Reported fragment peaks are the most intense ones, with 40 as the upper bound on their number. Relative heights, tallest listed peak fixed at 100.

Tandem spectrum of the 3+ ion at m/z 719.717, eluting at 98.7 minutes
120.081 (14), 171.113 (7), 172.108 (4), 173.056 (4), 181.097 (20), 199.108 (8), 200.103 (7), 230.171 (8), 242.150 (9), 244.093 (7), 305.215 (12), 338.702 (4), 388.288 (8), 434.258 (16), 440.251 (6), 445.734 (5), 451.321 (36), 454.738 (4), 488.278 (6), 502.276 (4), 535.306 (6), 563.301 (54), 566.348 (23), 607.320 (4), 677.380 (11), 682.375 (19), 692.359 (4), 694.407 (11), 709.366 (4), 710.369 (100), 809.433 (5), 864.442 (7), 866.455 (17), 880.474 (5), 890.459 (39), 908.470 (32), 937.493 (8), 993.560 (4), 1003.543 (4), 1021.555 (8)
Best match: (+304.21)-EEFPTLQAAGDQDK(+304.21)
Conf.: 99%
Modified residues: a TMTpro tag on the N-terminus and a TMTpro tag on K14; Elemental formula: C82[13C]14H151N19[15N]4O32; Bond coverage: 11 of 13; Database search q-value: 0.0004; Protein match: Protein PRRC2A (Prrc2a, Q6MG48); Residues: 168-181; Measured neutral mass: 2156.129 Da; Order not shown by the fragments: P4-T5, Q7-A8
Marked peaks:
imm(F): 120.081
int. PT-28: 171.113
int. QA-28: 172.108
int. GD: 173.056
int. PT-18: 181.097
int. PT: 199.108
int. QA: 200.103
int. LQ: 242.150
int. DQ: 244.093
cleaved tag: 305.215
y3-18(2+): 338.702
b1: 434.258
int. PTLQ: 440.251
y1: 451.321
a2: 535.306
b2: 563.301
y2: 566.348
y3-17: 677.380
a3: 682.375
b3-18: 692.359
y3: 694.407
b3: 710.369
y4: 809.433
y5: 866.455
a5: 880.474
b5-18: 890.459
b5: 908.470
y6: 937.493
a6: 993.560
b6-18: 1003.543
b6: 1021.555

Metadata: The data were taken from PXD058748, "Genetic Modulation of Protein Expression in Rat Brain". Organism: Rattus norvegicus. Experimental condition: material: whole brain. Digest: trypsin. Mass spectrometer Orbitrap Fusion, fragmentation HCD.